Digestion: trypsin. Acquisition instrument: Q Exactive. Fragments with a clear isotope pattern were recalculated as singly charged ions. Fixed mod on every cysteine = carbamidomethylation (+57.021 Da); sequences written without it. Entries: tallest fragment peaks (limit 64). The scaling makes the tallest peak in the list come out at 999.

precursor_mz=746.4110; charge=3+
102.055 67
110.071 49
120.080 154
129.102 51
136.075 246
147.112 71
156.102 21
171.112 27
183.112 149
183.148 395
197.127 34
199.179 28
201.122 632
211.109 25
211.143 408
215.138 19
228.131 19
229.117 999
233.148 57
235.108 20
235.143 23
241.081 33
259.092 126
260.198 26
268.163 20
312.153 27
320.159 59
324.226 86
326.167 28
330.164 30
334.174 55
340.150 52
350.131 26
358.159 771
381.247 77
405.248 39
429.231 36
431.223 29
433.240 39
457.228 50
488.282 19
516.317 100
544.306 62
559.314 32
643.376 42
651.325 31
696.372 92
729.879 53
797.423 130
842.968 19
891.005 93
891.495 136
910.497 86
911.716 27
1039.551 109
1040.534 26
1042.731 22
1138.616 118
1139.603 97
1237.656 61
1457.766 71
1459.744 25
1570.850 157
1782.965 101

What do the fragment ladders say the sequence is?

The precursor, m/z 746.4110 with charge state 3+, has neutral mass 2236.211 Da.

y series, C-terminal residue first, counted from water plus a proton (19.018):
y1 147.112: +128.094 = K
y2 260.198: +113.086 = L/I
y4 488.282: +228.084 = a gap (could be M + P, or N + N, in either order)
y5 559.314: +71.032 = A
y6 696.372: +137.058 = H
y7 797.423: +101.051 = T
y8 910.497: +113.074 = L/I
y9 1039.551: +129.054 = E
y10 1138.616: +99.065 = V
y? 1457.766: +319.150 = a gap (could be R + Y, in either order)
y? 1570.850: +113.084 = L/I
Beyond the last y ion, up to the whole peptide (MH+): 666.37 = unidentified residues

b-ion series, N-terminus onward, starting at 1.007 (a proton):
b2 229.117: +228.110 = a gap (could be D + L/I, or E + V, or M + P, in either order)
b3 358.159: +129.042 = E
b4 457.228: +99.069 = V

Joining the ladders at b 457.228 and y 1570.850: 210.15 = a gap (could be L/I + P, in either order)

That gives <gap 228.110>EV<gap 210.15>L<gap 319.150>VELTHA<gap 228.084>LK; these steps do not settle the rest. L is written for L/I.

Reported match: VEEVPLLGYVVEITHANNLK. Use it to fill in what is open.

The gap of 228.110 is VE, calculated 228.111.
The gap of 210.15 is PL, calculated 210.137.
The gap of 319.150 is GYV, calculated 319.153.
The gap of 228.084 is NN, calculated 228.086.
Calculated mass 2236.210 Da; observed 2236.211 Da.

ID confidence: almost certain
Peak labels:
* 229.117 = b2
* 358.159 = b3
* 201.122 = a2
* 211.143 = int PL
* 183.148 = int PL-CO
* 136.075 = immonium Y
* 1570.850 = y14
* 797.423 = y7
* 259.092 = int EE
* 1138.616 = y10
* 1039.551 = y9
* 891.005 = y16++
* 696.372 = y6
* 910.497 = y8
* 324.226 = int PLL
* 381.247 = int PLLG
* 147.112 = y1
* 1457.766 = y13
* 102.055 = immonium E
* 544.306 = int PLLGY
* 320.159 = int GYV
* 334.174 = int LGY
* 340.150 = b3-H2O
* 129.102 = y1-H2O
* 457.228 = b4
* 110.071 = immonium H
* 643.376 = int PLLGYV
* 433.240 = int LGYV
* 429.231 = a4
* 197.127 = int VP
* 241.081 = int EE-H2O
* 559.314 = y5
* 330.164 = a3
* 326.167 = int EVP
* 171.112 = int LG
* 260.198 = y2
* 211.109 = b2-H2O
* 215.138 = int IT
* 488.282 = y4
* 228.131 = int NL